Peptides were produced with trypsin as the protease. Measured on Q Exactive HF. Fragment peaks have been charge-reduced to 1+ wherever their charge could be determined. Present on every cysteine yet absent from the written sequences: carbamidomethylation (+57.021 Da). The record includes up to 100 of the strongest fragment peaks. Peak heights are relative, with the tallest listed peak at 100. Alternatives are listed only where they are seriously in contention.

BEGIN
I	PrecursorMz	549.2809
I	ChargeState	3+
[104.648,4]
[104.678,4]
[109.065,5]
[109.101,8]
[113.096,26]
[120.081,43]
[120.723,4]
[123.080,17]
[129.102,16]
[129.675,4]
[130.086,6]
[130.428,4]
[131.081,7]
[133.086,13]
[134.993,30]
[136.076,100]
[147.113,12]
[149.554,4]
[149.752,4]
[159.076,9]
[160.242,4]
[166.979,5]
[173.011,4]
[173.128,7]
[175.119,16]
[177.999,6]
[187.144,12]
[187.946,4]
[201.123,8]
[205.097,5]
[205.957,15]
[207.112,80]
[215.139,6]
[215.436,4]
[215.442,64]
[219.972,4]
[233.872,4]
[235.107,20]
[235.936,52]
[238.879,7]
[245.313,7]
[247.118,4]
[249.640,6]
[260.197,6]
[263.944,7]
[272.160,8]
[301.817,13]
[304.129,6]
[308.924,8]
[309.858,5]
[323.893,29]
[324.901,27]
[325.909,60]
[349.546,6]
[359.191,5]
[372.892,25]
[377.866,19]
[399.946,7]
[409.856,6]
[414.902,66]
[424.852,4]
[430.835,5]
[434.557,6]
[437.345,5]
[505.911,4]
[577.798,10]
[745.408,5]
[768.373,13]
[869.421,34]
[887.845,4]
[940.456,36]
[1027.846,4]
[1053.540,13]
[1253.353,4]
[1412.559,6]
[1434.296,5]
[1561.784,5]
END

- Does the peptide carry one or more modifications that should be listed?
  No, nothing to report.

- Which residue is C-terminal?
  Arginine, symbol R.

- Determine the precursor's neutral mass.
  1644.821 Da, the result of (m/z minus 1.00728) times 3.

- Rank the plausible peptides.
  AYSAVTLATNHNLDR
Conf.: 99%

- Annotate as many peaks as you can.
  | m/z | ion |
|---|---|
| 136.076 | Imm-Y |
| 175.119 | y1 |
| 207.112 | a2 |
| 235.107 | b2 |
| 272.160 | int AVT |
| 304.129 | b3-H2O |
| 359.191 | int SAVT |
| 577.798 | y10++ |
| 768.373 | y6 |
| 869.421 | y7 |
| 940.456 | y8 |
| 1053.540 | y9 |

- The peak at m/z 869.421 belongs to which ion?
  The peak at m/z 869.421 comes from y7, that is, the last 7 residues (TNHNLDR), charge 1+.

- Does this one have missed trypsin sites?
  There are none.